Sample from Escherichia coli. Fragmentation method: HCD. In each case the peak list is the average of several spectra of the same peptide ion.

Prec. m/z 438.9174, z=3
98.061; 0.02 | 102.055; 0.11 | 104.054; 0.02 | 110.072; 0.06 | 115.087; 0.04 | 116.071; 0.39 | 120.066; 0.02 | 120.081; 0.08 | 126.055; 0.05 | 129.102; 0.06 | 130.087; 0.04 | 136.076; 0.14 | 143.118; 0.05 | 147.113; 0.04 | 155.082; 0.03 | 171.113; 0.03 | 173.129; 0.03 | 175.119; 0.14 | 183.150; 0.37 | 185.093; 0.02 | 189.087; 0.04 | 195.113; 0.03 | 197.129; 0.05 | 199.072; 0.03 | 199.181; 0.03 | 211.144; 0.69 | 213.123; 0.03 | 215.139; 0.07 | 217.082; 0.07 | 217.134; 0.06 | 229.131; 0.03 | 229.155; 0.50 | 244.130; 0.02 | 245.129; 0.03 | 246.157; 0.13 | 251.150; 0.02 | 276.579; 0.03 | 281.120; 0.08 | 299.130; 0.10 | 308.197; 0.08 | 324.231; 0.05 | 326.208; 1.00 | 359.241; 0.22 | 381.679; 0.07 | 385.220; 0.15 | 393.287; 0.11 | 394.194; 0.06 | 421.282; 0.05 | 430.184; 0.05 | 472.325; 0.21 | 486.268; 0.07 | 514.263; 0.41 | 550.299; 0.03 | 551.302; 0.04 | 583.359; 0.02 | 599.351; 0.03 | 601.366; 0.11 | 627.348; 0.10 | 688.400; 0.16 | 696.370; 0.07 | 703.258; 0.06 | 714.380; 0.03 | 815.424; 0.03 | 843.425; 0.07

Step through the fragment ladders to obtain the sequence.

Precursor: m/z 438.9174; charge: 3+; neutral mass: 1313.730 Da.

With water plus a proton (19.018) as the starting point, the y ladder from the C-terminus reads:
y1 175.119: +156.101 = R
y2 246.157: +71.038 = A
y3 359.241: +113.084 = L/I
y4 472.325: +113.084 = L/I
y5 601.366: +129.041 = E
y6 688.400: +87.034 = S
Subtract the last y ion from the whole peptide (MH+): 626.34 = an unread stretch

b ions in order from the N-terminus, measured from a proton (1.007):
b 385.220: +384.213 = an unread stretch
b 514.263: +129.043 = E
b 627.348: +113.085 = L/I
b 714.380: +87.032 = S
b 843.425: +129.045 = E

Together the steps give (384.213 Da)ELSELLAR, with each open stretch written as its mass. Leu and Ile weigh the same, so both are written L.

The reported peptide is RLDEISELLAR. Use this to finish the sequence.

RLD weighs 384.212, for the gap of 384.213.
The peptide's calculated mass is 1313.730 Da.

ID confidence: high
Peak identities: 102.055: Imm-E | 175.119: y1 | 229.131: y2-NH3 | 246.157: y2 | 359.241: y3 | 385.220: b3 | 472.325: y4 | 486.268: a4 | 514.263: b4 | 583.359: y5-H2O | 599.351: a5 | 601.366: y5 | 627.348: b5 | 688.400: y6 | 696.370: b6-H2O | 714.380: b6 | 815.424: a7 | 843.425: b7